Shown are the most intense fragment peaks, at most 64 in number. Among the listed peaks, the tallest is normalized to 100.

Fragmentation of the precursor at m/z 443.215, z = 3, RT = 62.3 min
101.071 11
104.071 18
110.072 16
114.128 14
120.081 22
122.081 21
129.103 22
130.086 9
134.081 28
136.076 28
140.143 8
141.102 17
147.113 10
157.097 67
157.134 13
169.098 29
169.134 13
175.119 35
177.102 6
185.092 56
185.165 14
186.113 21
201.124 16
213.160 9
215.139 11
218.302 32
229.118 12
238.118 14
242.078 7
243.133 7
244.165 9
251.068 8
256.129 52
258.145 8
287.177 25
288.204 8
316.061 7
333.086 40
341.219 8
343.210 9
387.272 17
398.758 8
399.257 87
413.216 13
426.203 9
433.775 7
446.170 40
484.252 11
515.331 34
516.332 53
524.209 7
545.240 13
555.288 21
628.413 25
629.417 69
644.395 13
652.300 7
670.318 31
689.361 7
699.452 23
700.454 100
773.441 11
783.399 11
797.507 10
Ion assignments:
| m/z | ion |
|---|---|
| 110.072 | Imm-H |
| 129.103 | y1-H2O+ |
| 130.086 | y1-NH3+ |
| 147.113 | y1+ |
| 258.145 | y2-H2O+ |
| 333.086 | b2+ |
| 413.216 | y3+ |
| 446.170 | b3+ |
| 484.252 | y4+ |
| 545.240 | b4+ |
| 555.288 | y5+ |
| 652.300 | y6-H2O+ |
| 670.318 | y6+ |
| 783.399 | y7+ |
Sequences that fit: {"[Carbamidomethyl]-C[Carbamidomethyl]DLVLDAAHEK": "55%", "C[Carbamidomethyl]D[Carbamidomethyl]LVLDAAHEK": "20%", "none of these": "25%"}
Observed mass: 1326.623 Da

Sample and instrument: Material from Homo sapiens was analysed. Conditions of this sample: material: induced regulatory CD4+ T cells; treatment: UV crosslinking; extract: oligo-dT RNA interactome capture eluate, RNase treated. Enzymatic digestion was performed using trypsin. Setup: Q Exactive HF, HCD.